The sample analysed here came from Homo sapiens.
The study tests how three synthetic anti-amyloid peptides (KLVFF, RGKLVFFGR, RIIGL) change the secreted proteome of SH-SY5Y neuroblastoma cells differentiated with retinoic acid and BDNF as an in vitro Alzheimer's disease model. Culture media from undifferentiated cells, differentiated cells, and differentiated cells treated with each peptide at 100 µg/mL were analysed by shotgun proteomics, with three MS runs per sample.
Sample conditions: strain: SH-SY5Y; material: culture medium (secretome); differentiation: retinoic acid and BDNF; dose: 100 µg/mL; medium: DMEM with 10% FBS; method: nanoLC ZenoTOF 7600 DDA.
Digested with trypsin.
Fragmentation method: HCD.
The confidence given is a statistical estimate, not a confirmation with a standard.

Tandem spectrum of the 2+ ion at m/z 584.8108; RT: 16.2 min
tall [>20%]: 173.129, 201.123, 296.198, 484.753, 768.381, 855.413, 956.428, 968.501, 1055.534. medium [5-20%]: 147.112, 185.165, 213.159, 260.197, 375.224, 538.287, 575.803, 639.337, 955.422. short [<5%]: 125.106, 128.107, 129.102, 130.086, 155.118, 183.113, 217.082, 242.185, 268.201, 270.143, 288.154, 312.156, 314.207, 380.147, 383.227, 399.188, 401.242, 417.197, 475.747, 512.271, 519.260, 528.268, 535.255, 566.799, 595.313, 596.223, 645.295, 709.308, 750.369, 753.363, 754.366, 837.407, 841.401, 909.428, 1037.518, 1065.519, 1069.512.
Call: LSISETYDLK, probability 0.99
Elemental formula: C52H85N11O19; Monoisotopic mass: 1167.6023 Da; Precursor mass error: +4.0 ppm; Cleavages seen: 9 of 9; Observed mass: 1167.607 Da
Peak labels: 147.112 y1; 260.197 y2; 375.224 y3; 538.287 y4; 639.337 y5; 768.381 y6; 855.413 y7; 968.501 y8; 484.753 y8²⁺; 1055.534 y9; 528.268 y9²⁺; 201.123 b2; 314.207 b3; 401.242 b4; 909.428 b8; 129.102 y1-H2O; 130.086 y1-NH3; 750.369 y6-H2O; 837.407 y7-H2O; 475.747 y8-H2O²⁺; 1037.518 y9-H2O; 519.260 y9-H2O²⁺; 183.113 b2-H2O; 296.198 b3-H2O; 383.227 b4-H2O; 512.271 b5-H2O; 173.129 a2; 575.803 precursor-H2O²⁺; 217.082 int. SE; 270.143 int. SIS-H2O; 288.154 int. SIS; 380.147 int. TYD; 417.197 int. SISE